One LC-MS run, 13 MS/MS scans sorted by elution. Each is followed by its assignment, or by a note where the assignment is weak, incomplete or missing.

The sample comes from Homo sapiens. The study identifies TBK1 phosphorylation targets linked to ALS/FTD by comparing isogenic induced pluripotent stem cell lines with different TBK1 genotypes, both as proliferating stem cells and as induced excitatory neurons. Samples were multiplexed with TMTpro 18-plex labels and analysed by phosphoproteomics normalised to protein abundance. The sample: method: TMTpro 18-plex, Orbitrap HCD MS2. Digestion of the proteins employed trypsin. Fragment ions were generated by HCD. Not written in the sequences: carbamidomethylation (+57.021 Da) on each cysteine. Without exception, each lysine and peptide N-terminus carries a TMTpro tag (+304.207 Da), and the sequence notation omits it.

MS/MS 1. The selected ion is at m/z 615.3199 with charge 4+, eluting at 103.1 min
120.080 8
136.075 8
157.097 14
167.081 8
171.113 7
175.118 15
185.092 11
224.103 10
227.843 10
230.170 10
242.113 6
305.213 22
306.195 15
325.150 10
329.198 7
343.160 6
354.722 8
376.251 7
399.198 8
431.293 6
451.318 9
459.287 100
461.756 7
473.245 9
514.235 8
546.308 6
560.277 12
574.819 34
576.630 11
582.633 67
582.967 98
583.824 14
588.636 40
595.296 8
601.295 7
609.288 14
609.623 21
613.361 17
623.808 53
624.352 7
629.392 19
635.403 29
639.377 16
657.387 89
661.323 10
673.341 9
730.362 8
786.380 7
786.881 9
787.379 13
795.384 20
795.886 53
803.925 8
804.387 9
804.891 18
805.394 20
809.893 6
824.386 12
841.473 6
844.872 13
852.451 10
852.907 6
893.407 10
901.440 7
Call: PGPTPSGTNVGSSGRS(ph)PSK (confidence 0.55); PGPTPSGTNVGS(ph)SGRSPSK (confidence 0.20); PGPTPSGTNVGSS(ph)GRSPSK (confidence 0.20)
Protein: Protein transport protein Sec61 subunit beta (SEC61B, P60468)
Organism: Homo sapiens
Fragment assignments (top candidate):
* 224.103 = internal PSG-H2O
* 242.113 = internal PSG
* 305.213 = whole tag
* 343.160 = internal TPSG
* 431.293 = a2
* 451.318 = y1
* 459.287 = b2
* 546.308 = y8-H3PO4²⁺
* 574.819 = y9-H3PO4²⁺
* 595.296 = y8²⁺
* 601.295 = y15³⁺
* 623.808 = y9²⁺
* 624.352 = y10-H3PO4²⁺
* 629.392 = a4
* 635.403 = y3
* 639.377 = b4-H2O
* 657.387 = b4
* 673.341 = y10²⁺
* 730.362 = y11²⁺
* 803.925 = y14-H3PO4²⁺
* 841.473 = b6
* 852.451 = y15-H3PO4²⁺
* 852.907 = y14²⁺
* 901.440 = y15²⁺

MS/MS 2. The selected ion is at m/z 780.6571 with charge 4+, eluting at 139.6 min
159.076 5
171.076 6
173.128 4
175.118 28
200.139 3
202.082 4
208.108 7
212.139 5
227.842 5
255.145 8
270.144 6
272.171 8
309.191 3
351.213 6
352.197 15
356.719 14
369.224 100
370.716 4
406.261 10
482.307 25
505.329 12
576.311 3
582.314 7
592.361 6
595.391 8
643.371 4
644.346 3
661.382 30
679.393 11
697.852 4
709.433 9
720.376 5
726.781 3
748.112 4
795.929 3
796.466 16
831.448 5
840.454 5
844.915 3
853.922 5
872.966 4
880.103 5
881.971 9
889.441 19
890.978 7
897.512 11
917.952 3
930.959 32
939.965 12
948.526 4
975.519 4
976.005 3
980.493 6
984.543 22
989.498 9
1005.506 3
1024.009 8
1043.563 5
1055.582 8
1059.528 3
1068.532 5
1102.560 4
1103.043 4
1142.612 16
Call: TVSSPPTS(ph)PRPGSAATVSASTSNIIPPR (confidence 0.80); TVSSPPT(ph)SPRPGSAATVSASTSNIIPPR (confidence 0.10); TVSS(ph)PPTSPRPGSAATVSASTSNIIPPR (confidence 0.05)
Protein: Signal recognition particle subunit SRP72 (SRP72, O76094)
Organism: Homo sapiens
Fragment assignments (top candidate):
* 159.076 = internal SA
* 175.118 = y1
* 202.082 = internal SN
* 255.145 = y2-NH3
* 272.171 = y2
* 351.213 = y3-H2O
* 352.197 = y3-NH3
* 369.224 = y3
* 406.261 = b1
* 482.307 = y4
* 505.329 = b2
* 592.361 = b3
* 595.391 = y5
* 661.382 = b4-H2O
* 679.393 = b4
* 697.852 = b10²⁺
* 709.433 = y6
* 796.466 = y7
* 840.454 = b15-H3PO4²⁺
* 844.915 = b14-H2O²⁺
* 853.922 = b14²⁺
* 889.441 = b15²⁺
* 890.978 = b16-H3PO4²⁺
* 897.512 = y8
* 930.959 = b16-H2O²⁺
* 939.965 = b16²⁺
* 980.493 = b17-H2O²⁺
* 984.543 = y9
* 989.498 = b17²⁺
* 1024.009 = b18-H2O²⁺
* 1043.563 = b8-H3PO4
* 1055.582 = y10
* 1059.528 = b19-H2O²⁺
* 1068.532 = b19²⁺
* 1103.043 = b20-H2O²⁺
* 1142.612 = y11

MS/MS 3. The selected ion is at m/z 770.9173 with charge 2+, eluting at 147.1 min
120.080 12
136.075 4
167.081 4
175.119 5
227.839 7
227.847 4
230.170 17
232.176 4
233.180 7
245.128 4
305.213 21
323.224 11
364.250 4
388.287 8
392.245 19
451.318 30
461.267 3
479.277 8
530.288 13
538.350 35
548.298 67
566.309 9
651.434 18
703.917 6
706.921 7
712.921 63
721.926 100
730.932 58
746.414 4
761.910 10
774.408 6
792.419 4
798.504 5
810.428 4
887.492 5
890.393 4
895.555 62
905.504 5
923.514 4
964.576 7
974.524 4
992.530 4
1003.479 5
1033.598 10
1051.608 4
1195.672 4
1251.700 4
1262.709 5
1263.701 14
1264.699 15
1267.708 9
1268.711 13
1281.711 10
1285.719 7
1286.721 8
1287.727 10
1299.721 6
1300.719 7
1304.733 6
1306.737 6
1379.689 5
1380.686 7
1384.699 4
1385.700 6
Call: SSS(ph)PFLSK (confidence 0.99)
PTMs: phosphorylation on S3
Precursor mass error: +0.4 ppm
Protein: Cyclin-dependent kinase 12 (CDK12, Q9NYV4)
Organism: Homo sapiens
Fragment assignments:
* 120.080 = immonium F
* 245.128 = internal PF
* 305.213 = whole tag
* 364.250 = a1
* 392.245 = b1
* 451.318 = y1
* 461.267 = b2-H2O
* 479.277 = b2
* 538.350 = y2
* 548.298 = b3-H3PO4
* 651.434 = y3
* 721.926 = precursor-H3PO4²⁺
* 761.910 = precursor-H2O²⁺
* 792.419 = b5-H3PO4
* 798.504 = y4
* 890.393 = b5
* 895.555 = y5
* 905.504 = b6-H3PO4
* 964.576 = y6-H3PO4
* 992.530 = b7-H3PO4
* 1003.479 = b6
* 1051.608 = y7-H3PO4

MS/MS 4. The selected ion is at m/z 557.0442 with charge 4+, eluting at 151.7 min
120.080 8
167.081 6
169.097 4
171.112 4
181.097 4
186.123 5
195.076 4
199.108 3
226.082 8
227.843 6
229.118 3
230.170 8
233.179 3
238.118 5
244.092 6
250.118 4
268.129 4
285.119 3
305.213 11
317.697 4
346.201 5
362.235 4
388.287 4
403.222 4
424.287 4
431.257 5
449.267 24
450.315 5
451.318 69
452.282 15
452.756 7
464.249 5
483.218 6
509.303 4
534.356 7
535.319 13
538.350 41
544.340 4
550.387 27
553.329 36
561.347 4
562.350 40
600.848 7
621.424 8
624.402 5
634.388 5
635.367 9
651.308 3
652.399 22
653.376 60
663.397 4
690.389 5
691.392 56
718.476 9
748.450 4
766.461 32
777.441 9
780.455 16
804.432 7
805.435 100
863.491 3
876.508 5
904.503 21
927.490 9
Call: FTVQM(ox)PTSQS(ph)PAVK (confidence 0.60); FTVQM(ox)PTS(ph)QSPAVK (confidence 0.25); FTVQM(ox)PT(ph)SQSPAVK (confidence 0.10)
Protein: Transcription initiation factor TFIID subunit 9 (TAF9, Q16594)
Organism: Homo sapiens
Fragment assignments (top candidate):
* 120.080 = immonium F
* 305.213 = whole tag
* 424.287 = a1
* 451.318 = y1
* 452.282 = b1
* 535.319 = b2-H2O
* 550.387 = y2
* 553.329 = b2
* 600.848 = y9-H3PO4²⁺
* 621.424 = y3
* 624.402 = a3
* 634.388 = b3-H2O
* 652.399 = b3
* 718.476 = y4
* 780.455 = b4
* 863.491 = b5-CH4SO
* 927.490 = b5
Probably co-isolated: GSLENVLDSK/3 at m/z 557.33, with b2 449.267, y2 538.350, b3 562.350, y3 653.376, b4 691.392, y4 766.461, b5 805.435, b6 904.503

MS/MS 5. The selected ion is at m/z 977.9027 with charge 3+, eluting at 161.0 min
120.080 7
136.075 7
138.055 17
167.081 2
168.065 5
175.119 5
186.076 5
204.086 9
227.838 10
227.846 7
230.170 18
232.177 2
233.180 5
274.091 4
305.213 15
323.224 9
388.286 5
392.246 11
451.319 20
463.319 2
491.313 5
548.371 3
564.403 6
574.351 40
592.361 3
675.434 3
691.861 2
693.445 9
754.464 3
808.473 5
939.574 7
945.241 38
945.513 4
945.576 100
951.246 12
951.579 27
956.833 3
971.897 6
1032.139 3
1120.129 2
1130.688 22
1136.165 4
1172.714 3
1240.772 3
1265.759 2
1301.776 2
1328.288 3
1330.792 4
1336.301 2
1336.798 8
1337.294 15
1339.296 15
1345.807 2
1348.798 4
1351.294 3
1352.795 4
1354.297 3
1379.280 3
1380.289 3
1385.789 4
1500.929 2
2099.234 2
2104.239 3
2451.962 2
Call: SVT(ph)PTKEFLKDEIK (confidence 0.95)
PTMs: phosphorylation on T3
Precursor mass error: -0.5 ppm
Protein: Remodeling and spacing factor 1 (RSF1, Q96T23)
Organism: Homo sapiens
Fragment assignments:
* 120.080 = immonium F
* 305.213 = whole tag
* 392.246 = b1
* 451.319 = y1
* 463.319 = a2
* 491.313 = b2
* 564.403 = y2
* 574.351 = b3-H3PO4
* 675.434 = y3-H2O
* 693.445 = y3
* 808.473 = y4
* 945.241 = precursor-H3PO4³⁺
* 945.576 = precursor-H3PO4³⁺+i
* 971.897 = precursor-H2O³⁺
* 1120.129 = b11²⁺
* 1130.688 = y11²⁺
* 1240.772 = y5
* 1500.929 = y7

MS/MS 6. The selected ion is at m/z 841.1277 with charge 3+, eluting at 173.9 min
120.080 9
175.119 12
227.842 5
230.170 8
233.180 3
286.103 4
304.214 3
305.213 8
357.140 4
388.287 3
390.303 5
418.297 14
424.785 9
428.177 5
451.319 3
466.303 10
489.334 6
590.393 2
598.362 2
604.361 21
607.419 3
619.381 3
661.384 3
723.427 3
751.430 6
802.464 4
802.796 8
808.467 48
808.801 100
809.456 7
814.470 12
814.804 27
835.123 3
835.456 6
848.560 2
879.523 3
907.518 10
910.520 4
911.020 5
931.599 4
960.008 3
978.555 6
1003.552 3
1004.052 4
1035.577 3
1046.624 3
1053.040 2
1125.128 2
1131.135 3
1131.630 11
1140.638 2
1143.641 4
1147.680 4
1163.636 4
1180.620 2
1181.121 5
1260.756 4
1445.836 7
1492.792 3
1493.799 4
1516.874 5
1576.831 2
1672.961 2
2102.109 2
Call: LADFGVAGQLTDT(ph)QIKR (confidence 0.99)
PTMs: phosphorylation on T13
Precursor mass error: +0.6 ppm
Fragment assignments:
* 120.080 = immonium F
* 175.119 = y1
* 304.214 = y2²⁺
* 305.213 = whole tag
* 390.303 = a1
* 418.297 = b1
* 424.785 = y4²⁺
* 466.303 = y5-H3PO4²⁺
* 489.334 = b2
* 590.393 = y2-NH3
* 604.361 = b3
* 607.419 = y2
* 723.427 = y10-H3PO4²⁺
* 751.430 = b4
* 835.123 = precursor-H2O³⁺
* 835.456 = precursor-NH3³⁺
* 848.560 = y4
* 879.523 = a6
* 907.518 = b6
* 910.520 = y14-H3PO4²⁺
* 911.020 = y14-H3PO4²⁺+i
* 931.599 = y5-H3PO4
* 978.555 = b7
* 1003.552 = y16-H3PO4²⁺
* 1004.052 = y16-H3PO4²⁺+i
* 1035.577 = b8
* 1046.624 = y6-H3PO4
* 1147.680 = y7-H3PO4
* 1163.636 = b9
* 1260.756 = y8-H3PO4
* 1445.836 = y10-H3PO4
* 1492.792 = b12
* 1493.799 = b12+i
* 1516.874 = y11-H3PO4
* 1672.961 = y13-H3PO4

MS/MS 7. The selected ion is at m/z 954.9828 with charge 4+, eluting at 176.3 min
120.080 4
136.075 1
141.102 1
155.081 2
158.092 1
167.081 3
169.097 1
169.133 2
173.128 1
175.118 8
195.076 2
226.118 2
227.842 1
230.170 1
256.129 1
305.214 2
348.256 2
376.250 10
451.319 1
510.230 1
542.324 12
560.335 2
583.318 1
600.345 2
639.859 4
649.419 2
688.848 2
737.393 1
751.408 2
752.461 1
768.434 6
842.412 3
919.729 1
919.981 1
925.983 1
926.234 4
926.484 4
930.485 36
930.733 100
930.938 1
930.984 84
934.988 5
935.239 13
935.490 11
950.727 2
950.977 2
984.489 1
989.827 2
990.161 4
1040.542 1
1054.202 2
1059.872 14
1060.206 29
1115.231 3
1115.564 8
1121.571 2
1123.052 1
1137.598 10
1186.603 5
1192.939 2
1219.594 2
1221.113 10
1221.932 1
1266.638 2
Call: APS(ph)PLGPTRDPVATFLETCREPGSQPAGPASLR (confidence 0.80); APSPLGPT(ph)RDPVATFLETCREPGSQPAGPASLR (confidence 0.10)
Protein: Fanconi anemia core complex-associated protein 100 (FAAP100, Q0VG06)
Organism: Homo sapiens
Fragment assignments (top candidate):
* 120.080 = immonium F
* 158.092 = y1-NH3
* 175.118 = y1
* 226.118 = internal PAG
* 256.129 = internal GPT
* 305.214 = whole tag
* 348.256 = a1
* 376.250 = b1
* 542.324 = b3-H3PO4
* 583.318 = y6-NH3
* 600.345 = y6
* 639.859 = b10-H3PO4²⁺
* 688.848 = b10²⁺
* 751.408 = y8-NH3
* 752.461 = b5-H3PO4
* 768.434 = y8
* 842.412 = y16²⁺
* 930.485 = precursor-H3PO4⁴⁺
* 930.733 = precursor-H3PO4⁴⁺+i
* 930.984 = precursor-H3PO4⁴⁺+2i
* 950.727 = precursor-NH3⁴⁺
* 950.977 = precursor-NH3⁴⁺+i
* 989.827 = y28³⁺
* 990.161 = y28³⁺+i
* 1040.542 = y11
* 1059.872 = y30³⁺
* 1060.206 = y30³⁺+i
* 1123.052 = y21²⁺
* 1137.598 = y12
* 1221.113 = y23²⁺
* 1266.638 = y13

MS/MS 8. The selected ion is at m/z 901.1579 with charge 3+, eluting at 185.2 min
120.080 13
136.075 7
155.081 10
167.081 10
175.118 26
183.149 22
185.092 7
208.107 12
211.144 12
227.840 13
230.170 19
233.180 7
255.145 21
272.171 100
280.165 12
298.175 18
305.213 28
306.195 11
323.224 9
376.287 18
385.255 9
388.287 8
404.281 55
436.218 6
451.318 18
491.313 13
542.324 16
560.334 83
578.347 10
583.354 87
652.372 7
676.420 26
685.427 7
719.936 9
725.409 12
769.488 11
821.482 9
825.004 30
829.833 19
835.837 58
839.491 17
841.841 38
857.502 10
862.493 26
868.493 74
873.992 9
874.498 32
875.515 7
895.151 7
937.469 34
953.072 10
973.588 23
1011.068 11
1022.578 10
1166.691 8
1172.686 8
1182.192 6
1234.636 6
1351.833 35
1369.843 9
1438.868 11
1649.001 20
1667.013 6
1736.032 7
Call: VSS(ph)PLSPLSPGIKS(ph)PTIPR (confidence 0.95)
PTMs: phosphorylation on S3 and phosphorylation on S14
Precursor mass error: +0.2 ppm
Protein: CTTNBP2 N-terminal-like protein (CTTNBP2NL, Q9P2B4)
Organism: Homo sapiens
Fragment assignments:
* 155.081 = internal PG
* 167.081 = internal SP-H2O
* 175.118 = y1
* 183.149 = internal PL-CO
* 185.092 = internal SP
* 211.144 = internal PL
* 255.145 = y2-NH3
* 272.171 = y2
* 280.165 = internal PLS-H2O
* 298.175 = internal PLS
* 305.213 = whole tag
* 376.287 = a1
* 385.255 = y3
* 404.281 = b1
* 491.313 = b2
* 560.334 = b3-H3PO4
* 583.354 = y5
* 652.372 = y6-H3PO4
* 676.420 = y10-H3PO4²⁺
* 719.936 = y11-H3PO4²⁺
* 725.409 = y10²⁺
* 825.004 = y13-H3PO4²⁺
* 857.502 = b6-H3PO4
* 868.493 = precursor-H3PO4³⁺
* 873.992 = y13²⁺
* 895.151 = precursor-H2O³⁺
* 937.469 = b6-H2O
* 973.588 = y16-H3PO4²⁺
* 1011.068 = b14-H3PO4²⁺
* 1022.578 = y16²⁺
* 1234.636 = b9-H2O
* 1351.833 = y10-H3PO4
* 1438.868 = y11-H3PO4
* 1649.001 = y13-H3PO4
* 1736.032 = y14-H3PO4

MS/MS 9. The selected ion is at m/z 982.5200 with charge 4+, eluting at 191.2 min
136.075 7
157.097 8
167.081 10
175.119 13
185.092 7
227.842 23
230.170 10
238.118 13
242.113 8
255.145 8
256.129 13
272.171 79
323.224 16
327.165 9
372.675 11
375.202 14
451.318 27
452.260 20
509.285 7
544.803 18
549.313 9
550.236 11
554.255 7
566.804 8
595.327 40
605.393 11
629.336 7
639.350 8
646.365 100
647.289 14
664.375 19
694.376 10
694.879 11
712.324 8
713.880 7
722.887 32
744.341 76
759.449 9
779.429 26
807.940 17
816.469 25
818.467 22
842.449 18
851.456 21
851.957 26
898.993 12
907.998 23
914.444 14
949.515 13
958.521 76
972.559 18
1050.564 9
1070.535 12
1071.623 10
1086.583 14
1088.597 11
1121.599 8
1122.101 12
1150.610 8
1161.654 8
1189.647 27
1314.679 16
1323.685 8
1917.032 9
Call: RLEDQAATPTGLGSLTPSAAGSTASLVGVGLPPPT(ph)PR (confidence 0.99)
PTMs: phosphorylation on T35
Precursor mass error: +0.9 ppm
Protein: KN motif and ankyrin repeat domain-containing protein 2 (KANK2, Q63ZY3)
Organism: Homo sapiens
Fragment assignments:
* 157.097 = internal VG
* 167.081 = internal PS-H2O
* 175.119 = y1
* 185.092 = internal PS
* 238.118 = internal PTG-H2O
* 255.145 = y2-NH3
* 256.129 = internal PTG
* 272.171 = y2
* 327.165 = internal PSAA
* 372.675 = y6²⁺
* 452.260 = y4-H3PO4
* 509.285 = b6²⁺
* 544.803 = b7²⁺
* 549.313 = y5-H3PO4
* 550.236 = y4
* 595.327 = b8²⁺
* 646.365 = y6-H3PO4
* 647.289 = y5
* 694.376 = b10²⁺
* 694.879 = b10²⁺+i
* 713.880 = b11-H2O²⁺
* 722.887 = b11²⁺
* 744.341 = y6
* 759.449 = y7-H3PO4
* 779.429 = b12²⁺
* 807.940 = b13²⁺
* 816.469 = y8-H3PO4
* 818.467 = b4
* 842.449 = b14-H2O²⁺
* 851.456 = b14²⁺
* 851.957 = b14²⁺+i
* 898.993 = b15-H2O²⁺
* 907.998 = b15²⁺
* 914.444 = y8
* 949.515 = b16-H2O²⁺
* 958.521 = b16²⁺
* 972.559 = y10-H3PO4
* 1050.564 = b18²⁺
* 1070.535 = y10
* 1071.623 = y11-H3PO4
* 1088.597 = b7
* 1121.599 = b20²⁺
* 1122.101 = b20²⁺+i
* 1161.654 = a8
* 1189.647 = b8
* 1314.679 = b25-NH3²⁺

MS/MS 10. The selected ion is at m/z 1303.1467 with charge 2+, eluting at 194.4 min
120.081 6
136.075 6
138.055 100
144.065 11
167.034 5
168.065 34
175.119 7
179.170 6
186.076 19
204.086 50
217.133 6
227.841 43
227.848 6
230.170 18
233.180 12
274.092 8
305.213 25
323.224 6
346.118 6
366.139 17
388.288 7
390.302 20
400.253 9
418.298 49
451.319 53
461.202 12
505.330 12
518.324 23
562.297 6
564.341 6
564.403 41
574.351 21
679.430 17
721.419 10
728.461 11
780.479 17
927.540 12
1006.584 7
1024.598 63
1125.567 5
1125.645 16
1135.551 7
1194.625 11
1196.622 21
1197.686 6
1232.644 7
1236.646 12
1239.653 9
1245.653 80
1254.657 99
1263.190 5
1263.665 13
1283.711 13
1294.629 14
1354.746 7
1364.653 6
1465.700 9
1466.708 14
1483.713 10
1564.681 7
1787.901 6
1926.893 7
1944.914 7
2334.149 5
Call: LSS(ph)FSCGQASATPFTDIK (confidence 0.75); LSSFS(ph)CGQASATPFTDIK (confidence 0.25)
Protein: Maternal embryonic leucine zipper kinase (MELK, Q14680)
Organism: Homo sapiens
Fragment assignments (top candidate):
* 120.081 = immonium F
* 305.213 = whole tag
* 346.118 = internal CGQ
* 390.302 = a1
* 418.298 = b1
* 451.319 = y1
* 461.202 = internal PFTD
* 505.330 = b2
* 564.403 = y2
* 574.351 = b3-H3PO4
* 679.430 = y3
* 721.419 = b4-H3PO4
* 780.479 = y4
* 927.540 = y5
* 1006.584 = y6-H2O
* 1024.598 = y6
* 1125.645 = y7
* 1283.711 = y9
* 1294.629 = precursor-NH3²⁺
* 1354.746 = y10
* 1483.713 = b12-H3PO4

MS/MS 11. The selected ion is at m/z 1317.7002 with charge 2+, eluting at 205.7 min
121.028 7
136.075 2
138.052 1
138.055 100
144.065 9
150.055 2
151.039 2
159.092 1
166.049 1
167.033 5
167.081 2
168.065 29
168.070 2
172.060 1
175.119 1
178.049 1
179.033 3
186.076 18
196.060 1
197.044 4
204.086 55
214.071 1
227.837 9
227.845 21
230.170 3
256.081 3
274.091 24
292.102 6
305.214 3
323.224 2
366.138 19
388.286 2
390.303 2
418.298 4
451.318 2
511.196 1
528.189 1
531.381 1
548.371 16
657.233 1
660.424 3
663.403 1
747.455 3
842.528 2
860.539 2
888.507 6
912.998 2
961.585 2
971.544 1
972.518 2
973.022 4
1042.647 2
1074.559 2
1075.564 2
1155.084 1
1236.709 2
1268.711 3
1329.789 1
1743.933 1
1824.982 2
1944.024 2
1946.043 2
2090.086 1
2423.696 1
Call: ILESITVSSLM(ox)AT(ph)PQDPK (confidence 0.55); ILESITVS(ph)SLM(ox)ATPQDPK (confidence 0.15); ILESITVSS(ph)LM(ox)ATPQDPK (confidence 0.15)
Protein: Inner centromere protein (INCENP, Q9NQS7)
Organism: Homo sapiens
Fragment assignments (top candidate):
* 305.214 = whole tag
* 390.303 = a1
* 418.298 = b1
* 451.318 = y1
* 531.381 = b2
* 548.371 = y2
* 660.424 = b3
* 663.403 = y3
* 747.455 = b4
* 842.528 = b5-H2O
* 860.539 = b5
* 888.507 = y5
* 961.585 = b6
* 971.544 = y6-H3PO4
* 1042.647 = b7-H2O
* 1268.711 = precursor-H3PO4²⁺
* 1329.789 = b10-H2O

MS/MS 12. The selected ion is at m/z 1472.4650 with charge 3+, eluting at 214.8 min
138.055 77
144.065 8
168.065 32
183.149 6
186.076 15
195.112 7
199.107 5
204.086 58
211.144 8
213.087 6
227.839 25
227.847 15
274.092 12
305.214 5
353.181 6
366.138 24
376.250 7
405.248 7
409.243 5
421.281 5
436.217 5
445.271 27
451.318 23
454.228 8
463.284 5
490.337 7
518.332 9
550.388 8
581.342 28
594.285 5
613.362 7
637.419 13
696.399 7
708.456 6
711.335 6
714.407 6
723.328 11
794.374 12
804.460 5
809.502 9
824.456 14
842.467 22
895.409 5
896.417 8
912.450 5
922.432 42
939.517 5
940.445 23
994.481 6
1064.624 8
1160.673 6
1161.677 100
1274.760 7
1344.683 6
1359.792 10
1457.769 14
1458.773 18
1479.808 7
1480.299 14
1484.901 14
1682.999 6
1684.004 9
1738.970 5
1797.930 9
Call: AS(ph)PATQPPPLLPPSATGPDATVGGPAPTPLLPPSATASVK (confidence 0.90)
PTMs: phosphorylation on S2
Precursor mass error: +1.0 ppm
Protein: KH domain-containing, RNA-binding, signal transduction-associated protein 1 (KHDRBS1, Q07666)
Organism: Homo sapiens
Fragment assignments:
* 183.149 = internal PL-CO
* 195.112 = internal PP
* 199.107 = internal PT
* 211.144 = internal PL
* 213.087 = internal PD
* 305.214 = whole tag
* 353.181 = internal PPSA
* 376.250 = b1
* 405.248 = internal PPPL
* 409.243 = internal PTPL
* 421.281 = internal PPLL
* 445.271 = b2-H3PO4
* 451.318 = y1
* 454.228 = internal PPSAT
* 518.332 = internal PPPLL
* 550.388 = y2
* 581.342 = y9²⁺
* 613.362 = b4-H3PO4
* 637.419 = y3
* 708.456 = y4
* 711.335 = b4
* 714.407 = b5-H3PO4
* 794.374 = b5-H2O
* 809.502 = y5
* 842.467 = b6-H3PO4
* 912.450 = a6
* 922.432 = b6-H2O
* 939.517 = b7-H3PO4
* 940.445 = b6
* 1064.624 = y8
* 1161.677 = y9
* 1274.760 = y10
* 1344.683 = b10
* 1359.792 = b11-H3PO4
* 1457.769 = b11
* 1458.773 = b11+i
* 1479.808 = y29²⁺
* 1480.299 = y29²⁺+i
* 1484.901 = y12
* 1682.999 = y14
* 1684.004 = y14+i

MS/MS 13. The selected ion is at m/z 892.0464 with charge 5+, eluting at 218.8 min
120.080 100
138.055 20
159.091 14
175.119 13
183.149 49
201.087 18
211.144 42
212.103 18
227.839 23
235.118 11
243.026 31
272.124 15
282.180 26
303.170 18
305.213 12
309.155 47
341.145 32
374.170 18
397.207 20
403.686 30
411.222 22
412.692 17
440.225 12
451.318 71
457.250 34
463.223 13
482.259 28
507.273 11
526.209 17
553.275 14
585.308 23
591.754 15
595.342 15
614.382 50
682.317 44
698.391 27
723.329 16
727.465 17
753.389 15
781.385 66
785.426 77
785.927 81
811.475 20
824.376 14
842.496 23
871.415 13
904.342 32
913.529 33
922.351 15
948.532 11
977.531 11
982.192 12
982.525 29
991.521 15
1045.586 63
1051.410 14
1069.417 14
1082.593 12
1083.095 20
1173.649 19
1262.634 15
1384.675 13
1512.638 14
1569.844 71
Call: SDS(ph)M(ox)TFLGCIPPNPFEVPLAEAIPLADQPHLLQPNAR (confidence 0.90)
PTMs: phosphorylation on S3 and oxidation on M4
Precursor mass error: -0.3 ppm
Protein: E3 ubiquitin-protein ligase UBR5 (UBR5, O95071)
Organism: Homo sapiens
Fragment assignments:
* 120.080 = immonium F
* 175.119 = y1
* 272.124 = internal AEA
* 282.180 = internal PLA
* 305.213 = whole tag
* 309.155 = internal PPN
* 341.145 = internal DQP
* 374.170 = internal PFE
* 397.207 = internal PLAD
* 411.222 = internal PLAE
* 440.225 = y4-NH3
* 457.250 = y4
* 482.259 = internal PLAEA
* 507.273 = b2
* 553.275 = internal PPNPF
* 585.308 = y5
* 595.342 = internal PLAEAI
* 682.317 = internal PPNPFE
* 698.391 = y6
* 723.329 = b4-H3PO4
* 785.426 = y14²⁺
* 785.927 = y14²⁺+i
* 811.475 = y7
* 824.376 = b5-H3PO4
* 904.342 = b5-H2O
* 922.351 = b5
* 948.532 = y8
* 977.531 = y18²⁺
* 982.192 = y27³⁺
* 982.525 = y27³⁺+i
* 1045.586 = y9
* 1051.410 = b6-H2O
* 1069.417 = b6
* 1082.593 = y20²⁺
* 1083.095 = y20²⁺+i
* 1173.649 = y10
* 1512.638 = b10
* 1569.844 = y14